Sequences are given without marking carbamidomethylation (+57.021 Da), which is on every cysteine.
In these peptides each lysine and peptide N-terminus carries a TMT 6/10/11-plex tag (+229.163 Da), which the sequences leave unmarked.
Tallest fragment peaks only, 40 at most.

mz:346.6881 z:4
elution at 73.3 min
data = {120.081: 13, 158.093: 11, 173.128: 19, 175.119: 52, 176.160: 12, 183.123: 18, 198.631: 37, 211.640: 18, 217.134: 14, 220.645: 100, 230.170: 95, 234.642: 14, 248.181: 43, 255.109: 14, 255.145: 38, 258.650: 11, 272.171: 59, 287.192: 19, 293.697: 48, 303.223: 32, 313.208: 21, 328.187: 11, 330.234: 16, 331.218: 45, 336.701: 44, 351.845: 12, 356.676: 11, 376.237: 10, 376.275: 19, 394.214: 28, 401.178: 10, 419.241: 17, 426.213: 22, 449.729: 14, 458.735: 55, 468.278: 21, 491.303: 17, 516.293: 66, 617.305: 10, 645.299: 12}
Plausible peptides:
- THEDRPFPR	99%
Formula: C58[13C]4H95N18[15N]O17
Calculated monoisotopic mass: 1382.7258 Da
Mass error: -1.8 ppm
Explained intensity: 60%
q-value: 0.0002
Species: Homo sapiens
Neutral mass: 1382.723 Da
Identified fragments: immonium F 120.081, y_1-NH3 158.093, y_1 175.119, whole tag 230.170, b_2++ 234.642, y_2-NH3 255.145, y_4++ 258.650, y_2 272.171, a_1 303.223, y_5-NH3++ 328.187, b_1 331.218, y_5++ 336.701, y_8+++ 351.845, b_4++ 356.676, y_6++ 394.214, EDR internal 401.178, y_3 419.241, b_5-NH3++ 426.213, y_7-H2O++ 449.729, y_7++ 458.735, b_2 468.278, y_4 516.293

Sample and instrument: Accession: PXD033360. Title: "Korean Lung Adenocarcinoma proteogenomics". Material from Homo sapiens was analysed. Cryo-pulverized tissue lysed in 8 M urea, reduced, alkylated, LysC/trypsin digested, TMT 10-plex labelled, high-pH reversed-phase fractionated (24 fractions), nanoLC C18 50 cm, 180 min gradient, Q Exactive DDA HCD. Sample conditions: material: lung tissue; clinical group: never-smoker lung adenocarcinoma without EGFR or ALK alteration; extract: tryptic peptides, high-pH reversed-phase fraction, global proteome; fraction: 21. Proteolysis: trypsin. The measurements used Q Exactive as the mass spectrometer and HCD for fragmentation.